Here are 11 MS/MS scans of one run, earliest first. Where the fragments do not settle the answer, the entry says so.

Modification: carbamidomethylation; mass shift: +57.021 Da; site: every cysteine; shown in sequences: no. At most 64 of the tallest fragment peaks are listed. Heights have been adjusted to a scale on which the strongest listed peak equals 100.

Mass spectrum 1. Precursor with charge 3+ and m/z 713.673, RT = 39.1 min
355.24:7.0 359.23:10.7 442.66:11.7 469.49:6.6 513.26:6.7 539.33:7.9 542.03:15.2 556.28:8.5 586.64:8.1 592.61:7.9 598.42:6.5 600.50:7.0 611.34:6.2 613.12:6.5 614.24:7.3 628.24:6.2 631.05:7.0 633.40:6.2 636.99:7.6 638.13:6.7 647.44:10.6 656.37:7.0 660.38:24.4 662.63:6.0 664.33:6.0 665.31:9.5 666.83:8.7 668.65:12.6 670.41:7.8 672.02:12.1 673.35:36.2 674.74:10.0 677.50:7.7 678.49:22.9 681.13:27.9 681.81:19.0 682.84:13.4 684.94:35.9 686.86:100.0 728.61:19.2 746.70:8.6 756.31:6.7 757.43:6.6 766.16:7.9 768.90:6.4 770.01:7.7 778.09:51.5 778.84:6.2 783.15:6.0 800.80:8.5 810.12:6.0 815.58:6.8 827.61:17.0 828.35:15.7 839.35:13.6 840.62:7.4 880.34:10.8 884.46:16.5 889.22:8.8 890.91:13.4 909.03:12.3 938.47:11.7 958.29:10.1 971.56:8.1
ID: VRASYYVVSGNDPAN[Deamidated]GEPSR
P(correct): 60%
Precursor neutral mass: 2137.997 Da
Interpreted peaks: 359.23 (y3) | 660.38 (y6) | 828.35 (y8) | 839.35 (b7) | 938.47 (b8) | 542.03 (b10²⁺) | 656.37 (b12²⁺) | 890.91 (b17²⁺) | 647.44 (b12-H2O²⁺)

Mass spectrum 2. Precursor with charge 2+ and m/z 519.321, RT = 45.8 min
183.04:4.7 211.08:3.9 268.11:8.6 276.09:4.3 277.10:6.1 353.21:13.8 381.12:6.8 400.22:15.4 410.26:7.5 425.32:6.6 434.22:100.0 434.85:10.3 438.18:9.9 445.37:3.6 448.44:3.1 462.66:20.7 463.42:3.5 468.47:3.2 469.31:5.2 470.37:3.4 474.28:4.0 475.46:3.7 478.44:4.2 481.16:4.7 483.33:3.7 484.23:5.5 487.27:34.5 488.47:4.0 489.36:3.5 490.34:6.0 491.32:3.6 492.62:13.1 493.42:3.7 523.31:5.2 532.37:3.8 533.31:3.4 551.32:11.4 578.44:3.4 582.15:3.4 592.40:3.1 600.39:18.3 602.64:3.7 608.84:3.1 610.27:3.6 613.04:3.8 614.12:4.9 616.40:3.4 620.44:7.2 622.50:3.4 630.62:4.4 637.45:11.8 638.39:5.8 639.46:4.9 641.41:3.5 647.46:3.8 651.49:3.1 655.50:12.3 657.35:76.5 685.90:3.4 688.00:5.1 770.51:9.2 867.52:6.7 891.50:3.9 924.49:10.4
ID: IGPLGLSPK[Formyl]K
P(correct): 90%
Bonds covered: 8 of 9; Precursor neutral mass: 1036.627 Da
Interpreted peaks: 400.22 (y3) | 487.27 (y4) | 600.39 (y5) | 657.35 (y6) | 770.51 (y7) | 867.52 (y8) | 434.22 (y8²⁺) | 924.49 (y9) | 462.66 (y9²⁺) | 268.11 (b3) | 381.12 (b4) | 438.18 (b5) | 551.32 (b6) | 638.39 (b7) | 891.50 (b9) | 469.31 (y4-H2O) | 620.44 (b7-H2O) | 353.21 (a4) | 410.26 (a5) | 523.31 (a6) | 488.47 (y4 iso1)

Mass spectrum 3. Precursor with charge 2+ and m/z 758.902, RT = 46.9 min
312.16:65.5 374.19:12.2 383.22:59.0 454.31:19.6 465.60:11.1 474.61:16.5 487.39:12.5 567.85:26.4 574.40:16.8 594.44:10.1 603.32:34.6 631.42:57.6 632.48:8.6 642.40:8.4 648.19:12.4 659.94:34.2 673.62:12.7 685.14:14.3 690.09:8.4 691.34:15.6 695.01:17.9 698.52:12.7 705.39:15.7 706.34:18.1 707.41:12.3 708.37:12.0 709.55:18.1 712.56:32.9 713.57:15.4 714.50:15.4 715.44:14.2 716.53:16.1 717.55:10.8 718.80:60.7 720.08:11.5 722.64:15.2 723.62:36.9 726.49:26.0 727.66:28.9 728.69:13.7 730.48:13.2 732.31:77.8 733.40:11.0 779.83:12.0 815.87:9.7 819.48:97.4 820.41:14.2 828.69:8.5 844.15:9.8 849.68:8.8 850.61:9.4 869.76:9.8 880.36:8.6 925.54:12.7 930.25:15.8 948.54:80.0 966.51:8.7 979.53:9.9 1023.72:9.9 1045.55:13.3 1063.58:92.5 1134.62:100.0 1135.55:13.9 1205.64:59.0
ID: [Formyl]-GILAADESTGSIAKR
P(correct): 90%
Bonds covered: 12 of 14; Precursor neutral mass: 1515.789 Da
Interpreted peaks: 374.19 (y3) | 487.39 (y4) | 574.40 (y5) | 631.42 (y6) | 732.31 (y7) | 819.48 (y8) | 948.54 (y9) | 1063.58 (y10) | 1134.62 (y11) | 567.85 (y11²⁺) | 1205.64 (y12) | 603.32 (y12²⁺) | 659.94 (y13²⁺) | 716.53 (y14²⁺) | 312.16 (b3) | 383.22 (b4) | 454.31 (b5) | 714.50 (y7-H2O) | 1045.55 (y10-H2O) | 925.54 (b10-H2O) | 632.48 (y6 iso1) | 733.40 (y7 iso1) | 820.41 (y8 iso1) | 1135.55 (y11 iso1)

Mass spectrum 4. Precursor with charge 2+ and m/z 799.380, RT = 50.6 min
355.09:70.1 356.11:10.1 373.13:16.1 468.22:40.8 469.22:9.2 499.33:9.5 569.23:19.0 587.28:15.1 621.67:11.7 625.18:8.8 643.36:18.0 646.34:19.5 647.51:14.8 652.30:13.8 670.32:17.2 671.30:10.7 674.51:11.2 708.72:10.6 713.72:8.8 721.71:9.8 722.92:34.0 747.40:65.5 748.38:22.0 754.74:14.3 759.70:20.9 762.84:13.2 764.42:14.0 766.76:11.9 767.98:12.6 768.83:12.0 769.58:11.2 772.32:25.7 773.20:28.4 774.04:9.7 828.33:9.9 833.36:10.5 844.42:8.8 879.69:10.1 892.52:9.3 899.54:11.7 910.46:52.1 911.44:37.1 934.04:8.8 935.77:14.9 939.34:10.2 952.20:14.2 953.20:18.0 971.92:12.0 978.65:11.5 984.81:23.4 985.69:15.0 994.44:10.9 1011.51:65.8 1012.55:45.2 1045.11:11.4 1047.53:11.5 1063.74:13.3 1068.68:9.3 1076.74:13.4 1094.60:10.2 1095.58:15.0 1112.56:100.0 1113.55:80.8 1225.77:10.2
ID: [Formyl]-GAESITTYTFNTHK
P(correct): 75%
Other possibilities: GAES[Formyl]ITTYTFNTHK [10%]
The fragments leave the site open.
Precursor neutral mass: 1596.745 Da
Interpreted peaks under the best match: 499.33 (y4) | 646.34 (y5) | 747.40 (y6) | 910.46 (y7) | 1011.51 (y8) | 1112.56 (y9) | 1225.77 (y10) | 373.13 (b4) | 587.28 (b6) | 994.44 (y8-NH3) | 355.09 (b4-H2O) | 468.22 (b5-H2O) | 569.23 (b6-H2O) | 670.32 (b7-H2O) | 833.36 (b8-H2O) | 356.11 (b4-H2O iso1) | 469.22 (b5-H2O iso1) | 748.38 (y6 iso1) | 911.44 (y7 iso1) | 1012.55 (y8 iso1) | 1113.55 (y9 iso1)

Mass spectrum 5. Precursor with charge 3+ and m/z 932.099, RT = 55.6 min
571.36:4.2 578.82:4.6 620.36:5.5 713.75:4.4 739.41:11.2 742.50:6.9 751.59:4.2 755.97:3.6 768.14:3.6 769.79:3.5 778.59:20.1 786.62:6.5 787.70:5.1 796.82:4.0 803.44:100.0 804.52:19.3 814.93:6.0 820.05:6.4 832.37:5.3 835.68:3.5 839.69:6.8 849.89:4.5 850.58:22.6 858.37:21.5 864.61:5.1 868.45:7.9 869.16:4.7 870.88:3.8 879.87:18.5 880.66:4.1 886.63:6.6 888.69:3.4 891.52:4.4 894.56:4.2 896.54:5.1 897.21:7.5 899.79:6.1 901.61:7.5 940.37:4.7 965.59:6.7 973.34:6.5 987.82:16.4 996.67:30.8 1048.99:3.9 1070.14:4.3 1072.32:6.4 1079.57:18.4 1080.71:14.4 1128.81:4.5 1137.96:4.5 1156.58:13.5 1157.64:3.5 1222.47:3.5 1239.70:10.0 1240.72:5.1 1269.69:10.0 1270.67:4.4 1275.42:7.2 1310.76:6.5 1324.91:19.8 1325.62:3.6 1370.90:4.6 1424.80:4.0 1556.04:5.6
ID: AYHEQLS[Formyl]VAEITNACFEPANQM[Oxidation]VK
P(correct): 50%
Other possibilities: [Formyl]-AYHEQLSVAEITNACFEPANQM[Oxidation]VK [35%]
The fragments leave the site open.
Precursor neutral mass: 2793.275 Da
Interpreted peaks under the best match: 803.44 (y7) | 1079.57 (y9) | 1239.70 (y10) | 620.36 (y10²⁺) | 1310.76 (y11) | 1424.80 (y12) | 820.05 (y14²⁺) | 742.50 (b6) | 1156.58 (b10) | 578.82 (b10²⁺) | 1269.69 (b11) | 778.59 (b14²⁺) | 858.37 (b15²⁺) | 996.67 (b17²⁺) | 1324.91 (b23²⁺) | 987.82 (b17-H2O²⁺ or b17-NH3²⁺) | 804.52 (y7 iso1) | 1157.64 (b10 iso1) | 1240.72 (y10 iso1) | 1270.67 (b11 iso1)

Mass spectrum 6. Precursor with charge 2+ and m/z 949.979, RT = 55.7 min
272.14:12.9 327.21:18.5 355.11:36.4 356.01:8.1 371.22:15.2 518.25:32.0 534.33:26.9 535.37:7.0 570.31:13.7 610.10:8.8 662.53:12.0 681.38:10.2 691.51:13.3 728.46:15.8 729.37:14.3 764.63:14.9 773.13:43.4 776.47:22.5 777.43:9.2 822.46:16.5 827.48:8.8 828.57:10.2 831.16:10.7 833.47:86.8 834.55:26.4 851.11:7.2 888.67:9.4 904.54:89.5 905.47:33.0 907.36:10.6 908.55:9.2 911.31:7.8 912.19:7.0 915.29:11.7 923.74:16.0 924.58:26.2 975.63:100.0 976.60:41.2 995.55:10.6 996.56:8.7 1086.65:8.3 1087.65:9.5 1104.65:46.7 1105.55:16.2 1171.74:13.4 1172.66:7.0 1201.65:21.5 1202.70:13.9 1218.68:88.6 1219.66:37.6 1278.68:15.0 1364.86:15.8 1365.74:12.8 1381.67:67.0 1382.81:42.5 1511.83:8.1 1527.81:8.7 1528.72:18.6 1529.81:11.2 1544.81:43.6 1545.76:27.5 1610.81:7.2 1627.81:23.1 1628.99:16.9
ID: [Formyl]-INVYYNEAAGNKYVPR
P(correct): 90%
Bonds covered: 13 of 15; Precursor neutral mass: 1897.943 Da
Interpreted peaks: 272.14 (y2) | 371.22 (y3) | 534.33 (y4) | 662.53 (y5) | 776.47 (y6) | 833.47 (y7) | 904.54 (y8) | 975.63 (y9) | 1104.65 (y10) | 1218.68 (y11) | 610.10 (y11²⁺) | 1381.67 (y12) | 691.51 (y12²⁺) | 1544.81 (y13) | 773.13 (y13²⁺) | 822.46 (y14²⁺) | 355.11 (b3) | 518.25 (b4) | 681.38 (b5) | 924.58 (b7) | 995.55 (b8) | 1528.72 (b13) | 1627.81 (b14) | 1086.65 (y10-H2O) | 1087.65 (y10-NH3) | 1201.65 (y11-NH3) | 1527.81 (y13-NH3) | 907.36 (b7-NH3) | 1610.81 (b14-NH3) | 327.21 (a3) | 356.01 (b3 iso1) | 535.37 (y4 iso1) | 834.55 (y7 iso1) | 905.47 (y8 iso1) | 976.60 (y9 iso1) | 1202.70 (y11-NH3 iso1) | 1219.66 (y11 iso1) | 1382.81 (y12 iso1) | 1529.81 (b13 iso1) | 1545.76 (y13 iso1) | 1628.99 (b14 iso1)

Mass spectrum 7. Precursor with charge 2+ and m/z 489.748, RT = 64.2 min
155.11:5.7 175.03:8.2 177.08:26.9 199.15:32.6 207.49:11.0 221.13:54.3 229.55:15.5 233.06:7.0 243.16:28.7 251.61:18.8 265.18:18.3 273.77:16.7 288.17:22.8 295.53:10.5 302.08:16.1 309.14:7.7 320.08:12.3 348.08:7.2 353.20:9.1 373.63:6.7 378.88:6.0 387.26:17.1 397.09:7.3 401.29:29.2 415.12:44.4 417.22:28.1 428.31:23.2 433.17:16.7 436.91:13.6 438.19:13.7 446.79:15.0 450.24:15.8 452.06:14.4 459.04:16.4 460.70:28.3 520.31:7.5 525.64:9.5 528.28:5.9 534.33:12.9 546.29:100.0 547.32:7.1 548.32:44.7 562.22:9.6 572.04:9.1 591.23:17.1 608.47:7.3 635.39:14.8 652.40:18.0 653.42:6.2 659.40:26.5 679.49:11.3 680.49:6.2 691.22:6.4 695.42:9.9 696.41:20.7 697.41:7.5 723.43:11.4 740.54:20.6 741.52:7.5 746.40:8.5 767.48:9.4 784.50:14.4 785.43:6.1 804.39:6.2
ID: [Formyl]-GFSLEELR
P(correct): 90%
Bonds covered: 6 of 7; Precursor neutral mass: 977.481 Da
Interpreted peaks: 175.03 (y1) | 288.17 (y2) | 417.22 (y3) | 546.29 (y4) | 273.77 (y4²⁺) | 659.40 (y5) | 746.40 (y6) | 373.63 (y6²⁺) | 233.06 (b2) | 320.08 (b3) | 433.17 (b4) | 562.22 (b5) | 691.22 (b6) | 804.39 (b7) | 528.28 (y4-H2O) | 302.08 (b3-H2O) | 415.12 (b4-H2O) | 547.32 (y4 iso1)

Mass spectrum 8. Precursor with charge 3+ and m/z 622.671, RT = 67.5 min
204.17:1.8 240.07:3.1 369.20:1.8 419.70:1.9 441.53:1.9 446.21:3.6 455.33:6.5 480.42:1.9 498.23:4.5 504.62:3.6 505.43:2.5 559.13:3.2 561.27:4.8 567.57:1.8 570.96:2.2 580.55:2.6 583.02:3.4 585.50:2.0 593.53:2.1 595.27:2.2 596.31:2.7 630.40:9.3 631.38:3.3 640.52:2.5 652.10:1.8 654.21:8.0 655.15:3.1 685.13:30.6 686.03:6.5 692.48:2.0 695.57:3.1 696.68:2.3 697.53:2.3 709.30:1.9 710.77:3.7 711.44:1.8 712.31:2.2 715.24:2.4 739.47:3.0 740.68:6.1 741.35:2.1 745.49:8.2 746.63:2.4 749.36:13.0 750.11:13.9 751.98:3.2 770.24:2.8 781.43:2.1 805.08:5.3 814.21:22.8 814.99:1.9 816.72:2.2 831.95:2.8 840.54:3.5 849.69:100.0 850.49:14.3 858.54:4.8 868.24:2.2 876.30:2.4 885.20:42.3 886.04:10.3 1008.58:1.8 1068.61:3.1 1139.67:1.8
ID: PAAEEPSRAVLDALLEGK
P(correct): 99%
Bonds covered: 12 of 17; Precursor neutral mass: 1864.991 Da
Interpreted peaks: 204.17 (y2) | 630.40 (y6) | 745.49 (y7) | 858.54 (y8) | 685.13 (y13²⁺) | 749.36 (y14²⁺) | 814.21 (y15²⁺) | 849.69 (y16²⁺) | 885.20 (y17²⁺) | 240.07 (b3) | 369.20 (b4) | 498.23 (b5) | 595.27 (b6) | 455.33 (b9²⁺) | 1008.58 (b10) | 561.27 (b11²⁺) | 654.21 (b13²⁺) | 831.95 (b16²⁺) | 631.38 (y6 iso1) | 746.63 (y7 iso1)

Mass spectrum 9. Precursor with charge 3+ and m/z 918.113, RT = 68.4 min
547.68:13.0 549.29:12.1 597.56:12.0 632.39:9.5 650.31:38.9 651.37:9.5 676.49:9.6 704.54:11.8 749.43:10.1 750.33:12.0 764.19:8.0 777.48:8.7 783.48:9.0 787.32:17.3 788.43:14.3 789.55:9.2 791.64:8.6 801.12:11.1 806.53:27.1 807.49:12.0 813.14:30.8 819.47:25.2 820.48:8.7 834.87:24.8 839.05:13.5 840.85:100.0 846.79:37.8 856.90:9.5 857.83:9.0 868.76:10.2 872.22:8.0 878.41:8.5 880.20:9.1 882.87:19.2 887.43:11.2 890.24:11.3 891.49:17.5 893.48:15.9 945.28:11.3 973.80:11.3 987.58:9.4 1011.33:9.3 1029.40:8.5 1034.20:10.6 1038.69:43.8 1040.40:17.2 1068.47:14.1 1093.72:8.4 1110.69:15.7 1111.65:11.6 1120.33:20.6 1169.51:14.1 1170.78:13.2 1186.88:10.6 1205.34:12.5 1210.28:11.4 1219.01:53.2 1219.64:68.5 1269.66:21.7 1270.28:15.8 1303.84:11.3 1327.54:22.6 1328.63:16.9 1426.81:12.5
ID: LTTPTYGDLNHLVSAT[Formyl]M[Oxidation]SGVTTCLR
P(correct): 75%
Other possibilities: LTTPTYGDLNHLVS[Formyl]ATM[Oxidation]SGVTTCLR [10%]
The fragments leave the site open.
Precursor neutral mass: 2751.317 Da
Interpreted peaks under the best match: 549.29 (y4) | 650.31 (y5) | 749.43 (y6) | 806.53 (y7) | 893.48 (y8) | 1040.40 (y9) | 1169.51 (y10) | 1327.54 (y12) | 839.05 (y15²⁺) | 1038.69 (y19²⁺) | 1120.33 (y20²⁺) | 1170.78 (y21²⁺) | 1219.01 (y22²⁺) | 813.14 (y22³⁺) | 1269.66 (y23²⁺) | 846.79 (y23³⁺) | 856.90 (b16²⁺) | 651.37 (y5 iso1) | 807.49 (y7 iso1) | 1328.63 (y12 iso1)

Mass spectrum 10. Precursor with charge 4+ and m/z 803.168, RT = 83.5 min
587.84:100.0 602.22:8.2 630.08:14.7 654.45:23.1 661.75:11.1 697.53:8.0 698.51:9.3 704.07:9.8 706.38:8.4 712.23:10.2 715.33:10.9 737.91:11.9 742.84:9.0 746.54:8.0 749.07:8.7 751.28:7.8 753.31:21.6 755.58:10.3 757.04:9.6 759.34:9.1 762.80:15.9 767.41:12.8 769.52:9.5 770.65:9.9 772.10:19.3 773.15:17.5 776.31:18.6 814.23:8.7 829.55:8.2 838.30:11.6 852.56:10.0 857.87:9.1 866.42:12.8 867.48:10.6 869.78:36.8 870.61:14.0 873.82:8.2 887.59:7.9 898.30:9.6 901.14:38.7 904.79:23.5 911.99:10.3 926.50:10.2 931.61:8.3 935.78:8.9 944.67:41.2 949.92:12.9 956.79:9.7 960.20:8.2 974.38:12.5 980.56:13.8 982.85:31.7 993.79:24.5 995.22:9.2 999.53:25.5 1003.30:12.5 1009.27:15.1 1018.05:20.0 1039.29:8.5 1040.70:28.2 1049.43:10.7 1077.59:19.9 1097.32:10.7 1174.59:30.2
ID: IVQVTAADAFLDLIRNM[Oxidation]FPPNLVEACFK picked at isotope +1
P(correct): 95%
Bonds covered: 13 of 27; Precursor neutral mass: 3208.643 Da (M+1 peak)
Interpreted peaks: 654.45 (y5) | 753.31 (y6) | 866.42 (y7) | 980.56 (y8) | 1077.59 (y9) | 1174.59 (y10) | 587.84 (y10²⁺) | 869.78 (y14²⁺) | 926.50 (y15²⁺) | 982.85 (y16²⁺) | 1040.70 (y17²⁺) | 1097.32 (y18²⁺) | 814.23 (b15²⁺) | 944.67 (b17²⁺) | 1018.05 (b18²⁺)

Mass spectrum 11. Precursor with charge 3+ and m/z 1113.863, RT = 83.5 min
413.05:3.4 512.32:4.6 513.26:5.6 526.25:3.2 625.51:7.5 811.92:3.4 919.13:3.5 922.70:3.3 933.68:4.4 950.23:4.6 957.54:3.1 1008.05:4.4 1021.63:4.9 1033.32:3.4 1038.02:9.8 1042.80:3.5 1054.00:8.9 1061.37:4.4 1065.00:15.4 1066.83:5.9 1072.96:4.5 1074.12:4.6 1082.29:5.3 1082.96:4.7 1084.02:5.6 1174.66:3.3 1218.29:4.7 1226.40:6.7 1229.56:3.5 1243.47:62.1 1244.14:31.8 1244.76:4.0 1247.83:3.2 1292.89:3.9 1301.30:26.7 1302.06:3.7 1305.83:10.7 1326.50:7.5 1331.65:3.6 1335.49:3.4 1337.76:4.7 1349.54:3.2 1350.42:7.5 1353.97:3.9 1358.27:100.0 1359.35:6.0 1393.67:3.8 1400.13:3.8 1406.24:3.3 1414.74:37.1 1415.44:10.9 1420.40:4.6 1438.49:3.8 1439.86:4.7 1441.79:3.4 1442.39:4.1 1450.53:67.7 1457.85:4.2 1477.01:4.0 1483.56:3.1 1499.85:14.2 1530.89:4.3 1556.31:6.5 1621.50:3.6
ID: VEIVAINDPFIDLN[Deamidated]YMVYM[Oxidation]FQYDSTHGK
P(correct): 50%
Other possibilities: VEIVAINDPFIDLN[Deamidated]YM[Oxidation]VYMFQYDSTHGK [25%]; VEIVAINDPFIDLNYMVYM[Oxidation]FQ[Deamidated]YDSTHGK [5%]
The fragments leave the site open.
Precursor neutral mass: 3338.567 Da
Interpreted peaks under the best match: 1229.56 (y10) | 811.92 (y13²⁺) | 1065.00 (y17²⁺) | 1243.47 (y20²⁺) | 1301.30 (y21²⁺) | 1358.27 (y22²⁺) | 1414.74 (y23²⁺) | 1450.53 (y24²⁺) | 1499.85 (y25²⁺) | 1556.31 (y26²⁺) | 1038.02 (y26³⁺) | 512.32 (b5) | 625.51 (b6) | 1439.86 (b13)

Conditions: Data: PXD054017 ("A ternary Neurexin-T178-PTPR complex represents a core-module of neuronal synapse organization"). Species in the dataset: Mus musculus and Rattus norvegicus. Brain or neuron membrane fractions solubilized in CL-91, affinity-purified, run briefly on SDS-PAGE, lanes cut in two sections, in-gel trypsin digest; nanoLC C18, acetic acid/acetonitrile gradient, Orbitrap Elite (CID top10) or Q Exactive HF-X (HCD top25), positive mode. Recorded for this sample: material: brain membrane fraction; treatment: affinity purification with anti-GBRG2; method: Orbitrap Elite, CID top10. The peptides result from digestion with trypsin. Expect fragment mass errors of up to 0.5 m/z.